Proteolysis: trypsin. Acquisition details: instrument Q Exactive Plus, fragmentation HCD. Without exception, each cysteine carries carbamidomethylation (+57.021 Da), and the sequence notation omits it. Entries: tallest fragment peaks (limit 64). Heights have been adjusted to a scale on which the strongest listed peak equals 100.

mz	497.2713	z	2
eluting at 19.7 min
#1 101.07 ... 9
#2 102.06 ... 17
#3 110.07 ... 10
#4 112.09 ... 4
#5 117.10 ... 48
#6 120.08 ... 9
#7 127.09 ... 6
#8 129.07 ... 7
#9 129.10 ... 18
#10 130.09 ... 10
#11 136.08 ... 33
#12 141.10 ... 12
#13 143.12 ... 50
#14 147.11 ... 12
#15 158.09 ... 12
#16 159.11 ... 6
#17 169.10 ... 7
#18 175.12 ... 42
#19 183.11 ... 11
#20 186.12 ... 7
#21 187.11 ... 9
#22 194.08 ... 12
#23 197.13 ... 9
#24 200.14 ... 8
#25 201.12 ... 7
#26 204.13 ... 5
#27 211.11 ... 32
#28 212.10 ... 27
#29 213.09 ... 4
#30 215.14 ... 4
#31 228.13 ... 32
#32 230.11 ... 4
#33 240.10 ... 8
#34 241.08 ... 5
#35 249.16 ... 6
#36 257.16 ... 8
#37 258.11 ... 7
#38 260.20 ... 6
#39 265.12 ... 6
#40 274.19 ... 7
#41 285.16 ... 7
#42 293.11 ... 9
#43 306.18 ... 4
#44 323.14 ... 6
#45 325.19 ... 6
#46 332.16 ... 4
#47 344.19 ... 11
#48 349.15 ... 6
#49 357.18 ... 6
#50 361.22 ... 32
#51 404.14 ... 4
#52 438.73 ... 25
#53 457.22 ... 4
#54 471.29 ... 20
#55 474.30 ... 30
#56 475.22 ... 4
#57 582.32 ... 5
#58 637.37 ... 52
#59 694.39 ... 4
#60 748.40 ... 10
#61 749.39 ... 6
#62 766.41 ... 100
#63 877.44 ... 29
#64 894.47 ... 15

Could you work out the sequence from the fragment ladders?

Precursor m/z = 497.2713, charge = 2+, neutral mass = 992.528 Da.

From a start of water plus a proton (19.018), the y ions read from the C-terminal end:
y1 175.12: +156.10 = R
y2 274.19: +99.07 = V
y3 361.22: +87.03 = S
y4 474.30: +113.08 = L/I
y5 637.37: +163.07 = Y
y6 766.41: +129.04 = E
y7 894.47: +128.06 = Q
How far from the last y ion to MH+? 99.07 = V

b ladder from the N-terminus, baseline proton = 1.007:
b2 228.13: +227.12 = possibly A + R, or L/I + N, or Q + V
b3 357.18: +129.05 = E

Match = VQEYLSVR, mass (calc.) = 992.529 Da. The masses do not tell L from I, so that choice is not read from the ladders.

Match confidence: confident
What each peak is: 766.41 y6; 637.37 y5; 175.12 y1; 136.08 Imm-Y; 361.22 y3; 211.11 b2-NH3; 228.13 b2; 474.30 y4; 877.44 y7-NH3; 438.73 y7-H2O++; 102.06 Imm-E; 894.47 y7; 158.09 y1-NH3; 344.19 y3-NH3; 183.11 internal-LS-H2O; 748.40 y6-H2O; 293.11 internal-EY; 101.07 Imm-Q; 187.11 internal-SV; 257.16 y2-NH3; 200.14 a2; 240.10 internal-QE-H2O; 274.19 y2; 169.10 internal-SV-H2O; 258.11 internal-QE; 201.12 internal-LS; 159.11 internal-SV-CO; 265.12 internal-EY-CO; 357.18 b3; 230.11 internal-QE-CO; 112.09 Imm-R-NH3